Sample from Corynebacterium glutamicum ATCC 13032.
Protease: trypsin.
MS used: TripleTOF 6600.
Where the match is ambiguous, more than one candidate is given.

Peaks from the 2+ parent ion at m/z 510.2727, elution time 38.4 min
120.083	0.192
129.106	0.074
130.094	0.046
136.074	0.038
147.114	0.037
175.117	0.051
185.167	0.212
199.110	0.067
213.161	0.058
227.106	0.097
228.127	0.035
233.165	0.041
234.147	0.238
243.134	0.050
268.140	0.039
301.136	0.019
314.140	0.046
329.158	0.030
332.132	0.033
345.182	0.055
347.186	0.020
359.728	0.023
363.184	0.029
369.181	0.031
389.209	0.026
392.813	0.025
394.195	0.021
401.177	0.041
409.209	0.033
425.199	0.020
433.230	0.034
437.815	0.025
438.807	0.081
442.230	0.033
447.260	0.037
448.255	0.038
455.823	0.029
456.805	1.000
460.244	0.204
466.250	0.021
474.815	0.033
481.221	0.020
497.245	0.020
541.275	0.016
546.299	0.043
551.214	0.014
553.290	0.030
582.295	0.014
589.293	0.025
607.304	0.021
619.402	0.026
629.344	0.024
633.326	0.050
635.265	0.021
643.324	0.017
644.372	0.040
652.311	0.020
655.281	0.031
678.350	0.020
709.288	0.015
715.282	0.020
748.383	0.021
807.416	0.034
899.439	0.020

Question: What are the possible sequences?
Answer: VLEAFPESK (confidence 0.99)

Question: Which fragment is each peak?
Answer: 147.114: y1; 234.147: y2; 460.244: y4; 678.350: y6; 213.161: b2; 345.182: y3-H2O; 442.230: y4-H2O; 185.167: a2; 120.083: immonium F

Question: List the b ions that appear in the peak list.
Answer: b2.